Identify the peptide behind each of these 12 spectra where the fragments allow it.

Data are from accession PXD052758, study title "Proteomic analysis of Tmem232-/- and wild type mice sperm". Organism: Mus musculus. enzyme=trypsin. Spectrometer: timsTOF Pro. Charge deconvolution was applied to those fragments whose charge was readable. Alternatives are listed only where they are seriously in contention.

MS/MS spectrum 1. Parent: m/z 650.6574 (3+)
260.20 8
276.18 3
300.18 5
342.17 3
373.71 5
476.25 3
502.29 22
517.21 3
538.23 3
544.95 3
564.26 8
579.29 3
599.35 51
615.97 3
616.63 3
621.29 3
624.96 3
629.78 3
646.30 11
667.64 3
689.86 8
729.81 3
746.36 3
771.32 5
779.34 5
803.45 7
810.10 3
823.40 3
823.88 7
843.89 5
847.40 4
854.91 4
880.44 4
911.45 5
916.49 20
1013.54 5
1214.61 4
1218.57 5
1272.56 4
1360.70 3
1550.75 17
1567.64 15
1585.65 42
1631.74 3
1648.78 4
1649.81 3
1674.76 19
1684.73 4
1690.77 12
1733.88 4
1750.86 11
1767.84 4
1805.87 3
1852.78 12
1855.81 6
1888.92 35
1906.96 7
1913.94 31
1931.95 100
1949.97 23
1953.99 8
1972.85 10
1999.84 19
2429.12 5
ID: QATVGDVNTDRPGLLDLK + a calcium ion in place of two protons (+37.947 Da) (site open) 40%; alternatively another sequence or form 60%
Fragment ions:
ion	m/z
prec	1949.97
y14	1550.75
b16	1690.77
y16	1750.86
y2	260.20
y12^2	689.86
y17^2	911.45
y15	1649.81
y12-H2O	1360.70
b11^2	579.29

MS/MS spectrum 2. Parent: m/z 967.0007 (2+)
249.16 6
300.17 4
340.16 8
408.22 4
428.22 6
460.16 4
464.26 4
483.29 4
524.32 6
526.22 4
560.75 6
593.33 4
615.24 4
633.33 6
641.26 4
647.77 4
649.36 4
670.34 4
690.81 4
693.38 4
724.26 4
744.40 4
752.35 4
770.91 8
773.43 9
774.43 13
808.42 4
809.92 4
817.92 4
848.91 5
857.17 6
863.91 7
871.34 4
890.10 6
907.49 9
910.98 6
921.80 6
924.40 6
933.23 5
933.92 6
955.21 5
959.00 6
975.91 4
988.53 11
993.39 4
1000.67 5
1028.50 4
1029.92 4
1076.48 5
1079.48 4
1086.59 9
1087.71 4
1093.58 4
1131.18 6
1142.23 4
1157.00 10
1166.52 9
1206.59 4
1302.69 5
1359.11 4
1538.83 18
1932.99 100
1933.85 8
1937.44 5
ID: WLQIN[Deamidated]GEAIYASKPWR 25%; alternatively TGKSIEQLEKEMLNGQK 5%; alternatively another sequence or form 70%
Fragment ions for the first candidate:
ion	m/z
prec	1932.99
y7	907.49
b3	428.22
y14-H2O^2	808.42
b2	300.17
y6	744.40

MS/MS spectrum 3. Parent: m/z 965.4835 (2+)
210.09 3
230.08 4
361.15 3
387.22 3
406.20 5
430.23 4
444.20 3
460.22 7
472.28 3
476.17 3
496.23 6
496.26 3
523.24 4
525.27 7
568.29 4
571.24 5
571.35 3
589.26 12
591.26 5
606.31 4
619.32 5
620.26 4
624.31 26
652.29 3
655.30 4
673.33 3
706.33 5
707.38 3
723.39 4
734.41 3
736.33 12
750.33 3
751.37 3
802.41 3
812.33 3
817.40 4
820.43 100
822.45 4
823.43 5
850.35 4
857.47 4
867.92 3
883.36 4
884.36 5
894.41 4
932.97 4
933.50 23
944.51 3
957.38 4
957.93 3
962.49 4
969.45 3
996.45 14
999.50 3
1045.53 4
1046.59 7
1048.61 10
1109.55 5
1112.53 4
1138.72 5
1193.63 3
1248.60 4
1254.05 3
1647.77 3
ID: YNVSC[Carbamidomethyl]IM[Oxidation]ILPQ[Deamidated]YQRK 25%; alternatively YNVSC[Carbamidomethyl]IM[Oxidation]ILPQYQ[Deamidated]RK 15%; alternatively another sequence or form 60%
Same sequence; the site is what is uncertain.
Fragment ions for the first candidate:
ion	m/z
y6	820.43
y7	933.50
y8	1046.59
b7	884.36
y9	1193.63

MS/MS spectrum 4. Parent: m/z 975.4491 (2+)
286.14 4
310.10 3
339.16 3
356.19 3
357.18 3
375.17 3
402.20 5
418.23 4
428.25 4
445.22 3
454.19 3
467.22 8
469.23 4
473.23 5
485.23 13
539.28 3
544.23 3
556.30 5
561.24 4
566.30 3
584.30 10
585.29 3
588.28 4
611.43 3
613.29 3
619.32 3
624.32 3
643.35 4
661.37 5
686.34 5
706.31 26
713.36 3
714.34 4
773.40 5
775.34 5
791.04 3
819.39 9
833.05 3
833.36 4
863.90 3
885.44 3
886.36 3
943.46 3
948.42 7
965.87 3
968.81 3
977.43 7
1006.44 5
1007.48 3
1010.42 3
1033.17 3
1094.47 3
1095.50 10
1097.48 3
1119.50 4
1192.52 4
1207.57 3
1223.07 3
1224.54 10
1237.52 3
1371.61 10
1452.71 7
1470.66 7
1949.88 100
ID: [Delta:H(2)C(2)]-IFDLQDWSQEDERDK 40%; alternatively another sequence or form 60%
Fragment ions:
ion	m/z
prec	1949.88
b3	402.20
y8	1006.44
y9	1192.52
b5	643.35

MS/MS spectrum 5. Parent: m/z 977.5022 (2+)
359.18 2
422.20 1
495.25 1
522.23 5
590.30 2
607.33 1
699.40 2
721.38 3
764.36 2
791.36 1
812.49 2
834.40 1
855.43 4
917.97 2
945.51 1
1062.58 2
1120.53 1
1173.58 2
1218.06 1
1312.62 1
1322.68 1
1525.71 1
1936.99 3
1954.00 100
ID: MLNYIEQEVIGPDGLIK + a sodium ion in place of a proton (+21.982 Da) (site open) 40%; alternatively another sequence or form 60%
Fragment ions:
ion	m/z
prec	1954.00
b4	522.23
y15^2	855.43
b3	359.18
y10	1062.58
b6	764.36
y7	699.40
y8	812.49
b11	1312.62

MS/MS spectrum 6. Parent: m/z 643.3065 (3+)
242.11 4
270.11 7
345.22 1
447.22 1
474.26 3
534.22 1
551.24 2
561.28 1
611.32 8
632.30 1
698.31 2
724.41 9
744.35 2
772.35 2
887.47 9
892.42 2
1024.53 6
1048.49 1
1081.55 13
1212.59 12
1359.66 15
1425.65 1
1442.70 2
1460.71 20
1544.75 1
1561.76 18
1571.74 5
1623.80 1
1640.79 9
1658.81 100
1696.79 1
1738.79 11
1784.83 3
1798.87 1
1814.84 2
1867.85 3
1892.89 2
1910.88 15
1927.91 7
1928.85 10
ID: [Delta:H(2)C(2)]-ENPTTFMGHYLHEVAR 85%; alternatively another sequence or form 15%
Error: -3.6 ppm; Order not shown by the fragments: E1-N2, V14-R16
Fragment ions:
ion	m/z
y14	1658.81
y12	1460.71
y13	1561.76
y11	1359.66
y9	1081.55
y10	1212.59
y6	724.41
y7	887.47
y14-H2O	1640.79
y5	611.32
prec	1927.91
b2	270.11
y8	1024.53
a2	242.11
y4	474.26
y12-H2O	1442.70
b5-H2O	551.24
b6-H2O	698.31
internal-PTTF	447.22
y3	345.22

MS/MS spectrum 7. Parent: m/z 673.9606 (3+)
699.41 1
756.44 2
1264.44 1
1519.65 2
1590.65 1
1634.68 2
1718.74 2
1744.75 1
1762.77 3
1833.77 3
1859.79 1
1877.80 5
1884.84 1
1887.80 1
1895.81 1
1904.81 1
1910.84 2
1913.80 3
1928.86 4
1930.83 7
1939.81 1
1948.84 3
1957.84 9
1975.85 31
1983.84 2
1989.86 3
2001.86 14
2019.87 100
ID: AADKDTC[Carbamidomethyl]FSTEGPNLVTR plus a calcium ion in place of two protons (+37.947 Da), site not determined 40%; alternatively another sequence or form 60%
Fragment ions:
ion	m/z
prec	2019.87
y17-H2O	1930.83
y16	1877.80
y15	1762.77
y17	1948.84
y7	756.44
y14	1634.68
b11	1264.44
y16-H2O	1859.79
y6	699.41

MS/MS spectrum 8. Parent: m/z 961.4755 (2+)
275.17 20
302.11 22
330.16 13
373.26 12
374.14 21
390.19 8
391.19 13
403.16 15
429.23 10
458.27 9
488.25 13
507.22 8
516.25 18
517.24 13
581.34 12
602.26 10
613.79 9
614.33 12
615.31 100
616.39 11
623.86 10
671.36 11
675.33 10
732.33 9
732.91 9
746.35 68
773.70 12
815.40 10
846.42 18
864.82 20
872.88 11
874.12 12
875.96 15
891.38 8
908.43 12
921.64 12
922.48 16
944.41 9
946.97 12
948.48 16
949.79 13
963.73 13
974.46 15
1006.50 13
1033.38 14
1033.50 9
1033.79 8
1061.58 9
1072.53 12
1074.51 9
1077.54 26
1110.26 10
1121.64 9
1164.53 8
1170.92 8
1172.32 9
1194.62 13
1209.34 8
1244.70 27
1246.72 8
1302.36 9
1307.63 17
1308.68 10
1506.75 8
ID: TIDWVSFVEVMPQN[Deamidated]QK 85%; alternatively TIDWVSFVEVMPQ[Deamidated]NQK 10%
Same sequence; the site is what is uncertain.
Error: +3.8 ppm; Order not shown by the fragments: T1-D3, S6-V8, P12-N14, Q15-K16
Fragment ions for the first candidate:
ion	m/z
b5	615.31
y6	746.35
b9	1077.54
y2	275.17
b4	516.25
b11	1307.63
b8	948.48
y8	974.46
a4	488.25
b3	330.16

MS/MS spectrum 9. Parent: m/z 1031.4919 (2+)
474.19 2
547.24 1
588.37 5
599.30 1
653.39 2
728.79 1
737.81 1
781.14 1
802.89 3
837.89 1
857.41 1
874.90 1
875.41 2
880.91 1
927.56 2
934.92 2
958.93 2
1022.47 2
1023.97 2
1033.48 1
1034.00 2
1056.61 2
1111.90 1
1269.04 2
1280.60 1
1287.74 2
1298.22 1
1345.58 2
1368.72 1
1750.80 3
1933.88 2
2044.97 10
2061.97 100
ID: VVDGSFFSEEPLELLSQK + a potassium ion in place of a proton (+37.956 Da) (site open) 40%; alternatively another sequence or form 60%
Fragment ions:
ion	m/z
y5	588.37
y13^2	802.89
y9	1056.61
b12	1345.58
y8	927.56
y15^2	874.90
y14-NH3^2	837.89

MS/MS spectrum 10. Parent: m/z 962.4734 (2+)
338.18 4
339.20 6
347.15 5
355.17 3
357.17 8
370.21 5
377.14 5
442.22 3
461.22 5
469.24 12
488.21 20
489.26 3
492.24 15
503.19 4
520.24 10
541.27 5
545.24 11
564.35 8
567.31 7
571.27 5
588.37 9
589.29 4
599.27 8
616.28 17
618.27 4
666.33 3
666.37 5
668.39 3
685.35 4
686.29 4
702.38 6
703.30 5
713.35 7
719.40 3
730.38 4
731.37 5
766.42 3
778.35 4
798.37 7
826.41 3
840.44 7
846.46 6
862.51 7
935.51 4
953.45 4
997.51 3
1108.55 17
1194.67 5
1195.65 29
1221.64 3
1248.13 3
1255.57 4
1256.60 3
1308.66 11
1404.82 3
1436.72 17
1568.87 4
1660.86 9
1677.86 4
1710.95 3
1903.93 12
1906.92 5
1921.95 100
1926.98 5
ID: N[Deamidated]MQIGASLFDEEGATIVK 80%; alternatively NMQ[Deamidated]IGASLFDEEGATIVK 5%; alternatively another sequence or form 15%
Same sequence; the site is what is uncertain.
Fragment ions for the first candidate:
ion	m/z
b4	488.21
y10	1108.55
y14	1436.72
b6	616.28
b5	545.24
y12	1308.66
y6	588.37
y16-NH3	1660.86
b8-H2O	798.37
y8	846.46
internal-QIGA	370.21
b7	703.30
y16	1677.86
prec-H2O^2	953.45
b7-NH3	686.29
y11	1221.64

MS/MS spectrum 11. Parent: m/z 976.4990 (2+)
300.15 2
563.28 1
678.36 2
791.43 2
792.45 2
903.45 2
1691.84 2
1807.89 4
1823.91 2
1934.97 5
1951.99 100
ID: GELIQHISSEEPVLHNK with a sodium ion in place of a proton (+21.982 Da) (unlocalised) 40%; alternatively another sequence or form 60%
Fragment ions:
ion	m/z
prec	1951.99
b16^2	903.45
b15	1691.84
b6	678.36
b7	791.43
b3	300.15

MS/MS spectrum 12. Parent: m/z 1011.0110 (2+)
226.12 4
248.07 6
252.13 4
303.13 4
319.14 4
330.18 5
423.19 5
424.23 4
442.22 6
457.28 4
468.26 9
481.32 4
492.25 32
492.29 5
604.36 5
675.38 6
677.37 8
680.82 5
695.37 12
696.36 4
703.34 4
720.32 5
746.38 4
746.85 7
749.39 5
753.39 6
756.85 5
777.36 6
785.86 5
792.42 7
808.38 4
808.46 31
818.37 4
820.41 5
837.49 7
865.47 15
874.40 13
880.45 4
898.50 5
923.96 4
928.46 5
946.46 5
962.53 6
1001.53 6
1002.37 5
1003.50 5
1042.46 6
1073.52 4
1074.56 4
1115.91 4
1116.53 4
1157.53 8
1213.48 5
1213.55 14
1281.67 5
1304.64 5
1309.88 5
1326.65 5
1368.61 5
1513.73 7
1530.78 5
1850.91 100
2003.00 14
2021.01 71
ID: GLPGALGEIGPQGPP[Oxidation]GDP[Oxidation]GFR 35%; alternatively another sequence or form 65%
Fragment ions:
ion	m/z
y19	1850.91
prec	2021.01
y4	492.25
b9	808.46
b10	865.47
y12	1213.55
y8	874.40
b8	695.37
b8-H2O	677.37
y7	777.36
b11	962.53
y10-NH3	1042.46
y13	1326.65
y15^2	756.85